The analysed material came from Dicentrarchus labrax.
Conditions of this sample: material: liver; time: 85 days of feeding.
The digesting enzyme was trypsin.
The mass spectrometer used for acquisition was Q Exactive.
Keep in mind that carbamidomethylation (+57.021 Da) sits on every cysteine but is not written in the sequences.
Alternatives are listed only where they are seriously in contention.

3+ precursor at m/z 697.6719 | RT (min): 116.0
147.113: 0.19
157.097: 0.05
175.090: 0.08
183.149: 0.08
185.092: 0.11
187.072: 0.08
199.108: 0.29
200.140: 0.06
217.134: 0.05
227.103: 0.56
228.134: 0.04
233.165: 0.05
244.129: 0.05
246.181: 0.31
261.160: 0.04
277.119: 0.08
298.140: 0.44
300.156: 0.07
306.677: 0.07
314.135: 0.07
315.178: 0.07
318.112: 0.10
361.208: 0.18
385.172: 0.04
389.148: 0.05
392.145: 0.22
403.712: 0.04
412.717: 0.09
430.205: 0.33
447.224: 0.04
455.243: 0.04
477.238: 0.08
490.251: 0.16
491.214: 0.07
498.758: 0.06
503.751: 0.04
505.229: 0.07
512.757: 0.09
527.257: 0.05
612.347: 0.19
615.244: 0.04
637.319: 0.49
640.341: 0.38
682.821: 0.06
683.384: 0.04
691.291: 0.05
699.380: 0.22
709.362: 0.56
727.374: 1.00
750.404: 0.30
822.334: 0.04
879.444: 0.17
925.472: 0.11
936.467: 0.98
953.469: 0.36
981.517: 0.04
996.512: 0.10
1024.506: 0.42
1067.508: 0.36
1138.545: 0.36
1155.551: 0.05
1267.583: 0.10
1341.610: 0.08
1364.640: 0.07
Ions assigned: 147.113 -> y1, 157.097 -> SP-28 internal, 185.092 -> SP internal, 187.072 -> GE internal, 199.108 -> PE-28 internal, 227.103 -> PE internal, 233.165 -> IF-28 internal, 246.181 -> y2, 261.160 -> IF internal, 277.119 -> FE internal, 298.140 -> PEA internal, 300.156 -> GEI internal, 314.135 -> SPE internal, 315.178 -> b3, 318.112 -> MGE internal, 361.208 -> y3, 385.172 -> SPEA internal, 389.148 -> EAMG internal, 392.145 -> FED internal, 403.712 -> b8-18^2, 412.717 -> b8^2, 430.205 -> b4, 447.224 -> GEIF internal, 477.238 -> b9^2, 490.251 -> y4, 491.214 -> FEDV internal, 503.751 -> b10-18^2, 505.229 -> IFED internal, 512.757 -> b10^2, 527.257 -> b5, 612.347 -> a6, 615.244 -> PEAMGE internal, 637.319 -> y5, 640.341 -> b6, 682.821 -> y12^2, 699.380 -> a7, 709.362 -> b7-18, 727.374 -> b7, 750.404 -> y6, 879.444 -> y7, 925.472 -> a9, 936.467 -> y8, 953.469 -> b9, 996.512 -> a10, 1024.506 -> b10, 1067.508 -> y9, 1138.545 -> y10, 1155.551 -> b11, 1267.583 -> y11, 1341.610 -> b13, 1364.640 -> y12
Peptide call: ASRDPLSPEAMGEIFEDVK
Confidence: high, 99%
Mods: none; Chemical formula: C90H143N23O32S; Theoretical neutral mass: 2089.9990 Da; Source protein: Alanine--glyoxylate aminotransferase 2, mitochondrial (LOC127370292, A0A8C4HAX1); Location: 451-469; Species: Dicentrarchus labrax; Order not fixed by the main ion series: A1-R3